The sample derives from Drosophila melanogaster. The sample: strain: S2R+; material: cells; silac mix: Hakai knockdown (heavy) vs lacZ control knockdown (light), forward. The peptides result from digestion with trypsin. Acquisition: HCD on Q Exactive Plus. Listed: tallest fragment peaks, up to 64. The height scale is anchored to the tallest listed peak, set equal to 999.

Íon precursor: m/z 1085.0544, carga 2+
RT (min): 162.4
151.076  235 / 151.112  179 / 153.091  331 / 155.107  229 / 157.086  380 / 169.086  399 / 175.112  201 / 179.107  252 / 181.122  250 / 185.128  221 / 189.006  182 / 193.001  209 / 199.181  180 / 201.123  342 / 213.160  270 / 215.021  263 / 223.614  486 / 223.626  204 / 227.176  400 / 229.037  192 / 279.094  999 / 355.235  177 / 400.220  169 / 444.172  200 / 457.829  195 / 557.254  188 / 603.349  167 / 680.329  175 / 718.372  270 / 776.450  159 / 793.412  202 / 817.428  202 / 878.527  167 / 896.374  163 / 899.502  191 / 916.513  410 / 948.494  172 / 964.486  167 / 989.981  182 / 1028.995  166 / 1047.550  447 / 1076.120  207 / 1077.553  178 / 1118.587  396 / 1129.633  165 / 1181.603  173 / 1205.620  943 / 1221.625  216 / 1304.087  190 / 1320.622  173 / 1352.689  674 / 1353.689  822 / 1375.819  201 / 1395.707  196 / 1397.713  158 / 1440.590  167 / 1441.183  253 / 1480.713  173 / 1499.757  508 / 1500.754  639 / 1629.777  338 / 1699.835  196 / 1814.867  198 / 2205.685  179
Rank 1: IIGADAEFFSAMVVDAAQSVK, secure
Precursor mass error: +5.5 ppm | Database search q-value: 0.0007 | Source protein: T-complex protein 1 subunit alpha (CCT1, P12613) | Protein's organism: Drosophila melanogaster | Residues whose order the peaks leave open: G3-A4, A6-E7, A16-K21
Peak assignments: y12 1205.62; y13 13C 1353.69; y13 1352.69; y14 13C 1500.75; y14 1499.76; y10 1047.55; y9 916.51; b2 227.18; y11 1118.59; y7 718.37; y17 1814.87; y16 1699.84; a2 199.18; b4 355.24; b9 964.49; y6 603.35